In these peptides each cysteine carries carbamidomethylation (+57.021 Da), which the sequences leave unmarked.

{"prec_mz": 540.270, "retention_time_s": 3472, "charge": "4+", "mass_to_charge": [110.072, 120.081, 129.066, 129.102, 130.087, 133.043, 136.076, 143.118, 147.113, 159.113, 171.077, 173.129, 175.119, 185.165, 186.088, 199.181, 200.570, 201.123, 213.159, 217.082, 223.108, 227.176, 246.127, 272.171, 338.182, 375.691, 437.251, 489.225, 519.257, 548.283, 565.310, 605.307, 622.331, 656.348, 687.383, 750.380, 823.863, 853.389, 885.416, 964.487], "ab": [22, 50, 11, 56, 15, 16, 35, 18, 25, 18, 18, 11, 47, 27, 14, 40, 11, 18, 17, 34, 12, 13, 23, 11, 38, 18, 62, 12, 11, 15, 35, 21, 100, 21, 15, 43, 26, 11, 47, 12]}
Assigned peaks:
175.119	y1 +R
338.182	y2 +Y
519.257	y9^2+
823.863	y15^2+
213.159	b2 +VL
185.165	a2
110.072	H immonium
136.076	Y immonium
Best match: VLLSVGGNEDHGDDGNIKYR (very likely, 90%)
Modified residues: none; Formula: C91H144N28O33; Theoretical neutral mass: 2157.0451 Da; Protein match: GH18 domain-containing protein (GEV33_010561, A0A8J6HD61); Species: Tenebrio molitor; Neutral mass: 2157.051 Da; Order not fixed by the main ion series: V1-L2, L3-V5, G6-H11, G12-K18

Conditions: Sample organism: Tenebrio molitor. Sample conditions: material: ovary; time: 1 days post-eclosion. Digestion: trypsin. Mass spectrometer Q Exactive HF, fragmentation HCD.